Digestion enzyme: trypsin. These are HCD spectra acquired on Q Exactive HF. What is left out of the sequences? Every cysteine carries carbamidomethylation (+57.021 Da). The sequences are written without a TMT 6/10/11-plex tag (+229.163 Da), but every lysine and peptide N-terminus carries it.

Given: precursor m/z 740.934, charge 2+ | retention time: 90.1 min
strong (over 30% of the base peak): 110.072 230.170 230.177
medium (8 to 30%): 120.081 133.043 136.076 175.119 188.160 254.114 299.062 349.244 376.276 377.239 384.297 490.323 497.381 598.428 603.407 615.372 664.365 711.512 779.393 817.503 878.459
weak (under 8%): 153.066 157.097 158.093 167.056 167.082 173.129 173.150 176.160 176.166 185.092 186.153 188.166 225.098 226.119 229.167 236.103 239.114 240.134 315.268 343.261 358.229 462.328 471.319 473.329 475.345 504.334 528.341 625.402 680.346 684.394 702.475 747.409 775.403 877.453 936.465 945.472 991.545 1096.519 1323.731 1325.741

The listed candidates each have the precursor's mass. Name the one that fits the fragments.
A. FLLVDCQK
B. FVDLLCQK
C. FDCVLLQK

A fits best. Ion types: b and y; matched: 11 for A, 5 for B and 3 for C.

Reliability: 0.99
Interpreted peaks: 376.276 (y_1) | 504.334 (y_2) | 664.365 (y_3) | 779.393 (y_4) | 878.459 (y_5) | 991.545 (y_6) | 377.239 (b_1) | 490.323 (b_2) | 603.407 (b_3) | 702.475 (b_4) | 817.503 (b_5) | 349.244 (a_1) | 462.328 (a_2) | 120.081 (imm F) | 133.043 (imm C(cam)) | 230.170 (intact tag)